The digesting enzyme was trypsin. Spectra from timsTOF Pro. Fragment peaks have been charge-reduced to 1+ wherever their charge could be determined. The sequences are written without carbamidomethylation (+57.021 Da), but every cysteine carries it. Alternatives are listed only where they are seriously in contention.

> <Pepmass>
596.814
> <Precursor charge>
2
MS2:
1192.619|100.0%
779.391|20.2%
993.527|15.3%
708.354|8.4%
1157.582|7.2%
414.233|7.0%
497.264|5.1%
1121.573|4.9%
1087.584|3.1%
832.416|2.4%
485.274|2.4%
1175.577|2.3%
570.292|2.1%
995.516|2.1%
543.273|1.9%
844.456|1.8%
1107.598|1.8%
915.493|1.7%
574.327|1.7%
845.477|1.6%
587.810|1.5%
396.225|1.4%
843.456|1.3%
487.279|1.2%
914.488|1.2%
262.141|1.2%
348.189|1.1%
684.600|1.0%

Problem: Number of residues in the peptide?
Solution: Residue count: 10.

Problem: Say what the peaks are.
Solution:
  262.141 y2 +DK
  708.354 y6
  779.391 y7 +A
  993.527 y8 +K[+86.0368]
  497.264 y8²⁺
  1121.573 y9 +Q
  414.233 b3 +AQK[+86.0368]
  485.274 b4 +A
  832.416 b7 +FEA
  543.273 y5-H2O
  396.225 b3-H2O
  587.810 parent-H2O²⁺
  1192.619 parent

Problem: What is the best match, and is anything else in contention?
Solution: AQK[+86.0368]AFEAVDK (prob. 90%)

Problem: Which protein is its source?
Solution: DnaJ homolog subfamily C member 8 (Dnajc8, Q6NZB0), residues 96 to 105.